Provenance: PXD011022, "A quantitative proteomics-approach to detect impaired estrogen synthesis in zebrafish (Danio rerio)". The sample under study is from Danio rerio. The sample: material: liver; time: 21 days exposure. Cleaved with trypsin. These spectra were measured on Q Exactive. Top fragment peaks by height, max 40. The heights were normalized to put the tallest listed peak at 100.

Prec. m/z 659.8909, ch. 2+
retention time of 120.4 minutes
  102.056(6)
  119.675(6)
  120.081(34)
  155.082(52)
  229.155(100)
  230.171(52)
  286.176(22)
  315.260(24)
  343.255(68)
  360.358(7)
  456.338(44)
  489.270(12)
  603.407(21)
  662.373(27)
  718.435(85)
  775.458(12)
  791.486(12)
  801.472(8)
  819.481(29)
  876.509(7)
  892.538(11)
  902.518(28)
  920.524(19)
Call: [+229.1629]-LLFDTTIGPL
Confidence: firm
PTMs: a TMT 6/10/11-plex tag on the N-terminus | Molecular formula: C60[13C]4H104N11[15N]O17 | Calculated monoisotopic mass: 1317.7747 Da | Precursor mass error: -5.6 ppm | Explained intensity: 89% | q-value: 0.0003 | Protein match: Sucrase-isomaltase, intestinal (si, A0AC58HWA7) | Organism: Danio rerio | Observed mass: 1317.767 Da | Specificity: one end was not made by the enzyme
Ion assignments: 120.081 is Imm-F, 155.082 is internal-GP, 229.155 is y2, 230.171 is cleaved tag, 286.176 is y3, 315.260 is a1, 343.255 is b1, 456.338 is b2, 603.407 is b3, 718.435 is b4, 791.486 is a5, 801.472 is b5-H2O, 819.481 is b5, 892.538 is a6, 902.518 is b6-H2O, 920.524 is b6